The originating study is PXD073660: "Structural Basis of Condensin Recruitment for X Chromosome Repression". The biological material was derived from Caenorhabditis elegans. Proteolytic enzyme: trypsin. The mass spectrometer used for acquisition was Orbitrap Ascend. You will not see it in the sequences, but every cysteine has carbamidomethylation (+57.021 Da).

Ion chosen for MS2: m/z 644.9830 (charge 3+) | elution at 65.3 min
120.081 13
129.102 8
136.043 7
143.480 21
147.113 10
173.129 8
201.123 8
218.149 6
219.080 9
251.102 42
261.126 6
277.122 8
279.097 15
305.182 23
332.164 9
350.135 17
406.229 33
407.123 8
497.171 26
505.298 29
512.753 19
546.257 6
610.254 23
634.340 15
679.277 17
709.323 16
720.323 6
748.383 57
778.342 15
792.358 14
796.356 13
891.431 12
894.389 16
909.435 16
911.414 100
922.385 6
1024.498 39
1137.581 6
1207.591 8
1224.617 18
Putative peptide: DYAM(+15.99)IVSLLM(+31.99)NEVTSAK (probable, 90%)
Modified residues: oxidation on M4 and dioxidation on M10
Chemical formula: C82H137N19O30S2
Theoretical neutral mass: 1931.9220 Da
Precursor mass error: +2.7 ppm
Taxon: Caenorhabditis elegans
Peak identities: y1-18 129.10, y1 147.11, y2-17 201.12, y2 218.15, int AM(+15.99) 219.08, a2 251.10, int M(+15.99)I 261.13, int LM(+31.99) 277.12, b2 279.10, y3 305.18, int AM(+15.99)I 332.16, b3 350.14, y4 406.23, int M(+31.99)NE 407.12, b4 497.17, y5 505.30, y9(2+) 512.75, b5-64 546.26, b5 610.25, y6 634.34, b6 709.32, y7 748.38, b7-18 778.34, b7 796.36, b8-18 891.43, y8-17 894.39, b8 909.44, y8 911.41, y9 1024.50, y10 1137.58, y11-17 1207.59, y11 1224.62